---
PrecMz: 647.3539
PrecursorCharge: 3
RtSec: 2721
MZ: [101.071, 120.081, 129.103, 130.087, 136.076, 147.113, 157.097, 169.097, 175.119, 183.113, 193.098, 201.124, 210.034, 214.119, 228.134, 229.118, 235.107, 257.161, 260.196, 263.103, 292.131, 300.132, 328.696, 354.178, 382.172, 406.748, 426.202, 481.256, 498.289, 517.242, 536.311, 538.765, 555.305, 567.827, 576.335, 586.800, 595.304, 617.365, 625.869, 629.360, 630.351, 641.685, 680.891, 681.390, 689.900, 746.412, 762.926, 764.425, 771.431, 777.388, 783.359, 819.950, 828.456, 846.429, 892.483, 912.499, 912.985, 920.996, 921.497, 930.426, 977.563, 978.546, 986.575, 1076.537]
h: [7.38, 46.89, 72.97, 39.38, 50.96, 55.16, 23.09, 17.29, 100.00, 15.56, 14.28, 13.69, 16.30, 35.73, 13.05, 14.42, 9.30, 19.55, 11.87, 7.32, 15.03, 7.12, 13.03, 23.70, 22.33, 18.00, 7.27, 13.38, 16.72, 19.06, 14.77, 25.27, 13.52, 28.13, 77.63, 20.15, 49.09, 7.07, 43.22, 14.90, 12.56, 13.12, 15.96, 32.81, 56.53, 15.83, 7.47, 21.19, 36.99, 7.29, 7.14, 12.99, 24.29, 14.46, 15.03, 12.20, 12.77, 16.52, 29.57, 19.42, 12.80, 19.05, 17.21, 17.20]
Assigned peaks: 175.119 (y(1)), 406.748 (y(6)++), 576.335 (y(9)++), 625.869 (y(10)++), 689.900 (y(11)++), 771.431 (y(12)++), 828.456 (y(13)++), 892.483 (y(15)++), 920.996 (y(16)++), 157.097 (b(2)), 214.119 (b(3)), 567.827 (y(9)-NH3++), 680.891 (y(11)-H2O++), 681.390 (y(11)-NH3++), 762.926 (y(12)-NH3++), 382.172 (b(5)-NH3), 129.103 (a(2)), 201.124 (EV-CO internal), 228.134 (QV internal), 229.118 (EV internal), 292.131 (YQ internal), 300.132 (GGAN internal), 101.071 (Q immonium), 136.076 (Y immonium), 921.497 (y(16)++ isotope)
Proposed peptide: VGGANYQVPIEVRPERR (99%)
Molecular formula: C84H138N28O25 | Error: +0.6 ppm | Share of listed intensity explained: 52% | Bonds covered: 10 of 16 | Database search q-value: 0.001 | Protein match: Small ribosomal subunit protein uS7 (rpsG, Q18CF5) | Position in protein: 80-96 | Protein's organism: Clostridioides difficile | Observed mass: 1939.040 Da

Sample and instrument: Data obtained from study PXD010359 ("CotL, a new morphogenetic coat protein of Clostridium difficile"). The sample was taken from Clostridioides difficile 630. Recorded for this sample: strain: 630; material: spores; extract: total spore proteins, urea 8 M. Proteolytic enzyme: trypsin. Fragmentation: HCD; instrument: Q Exactive HF.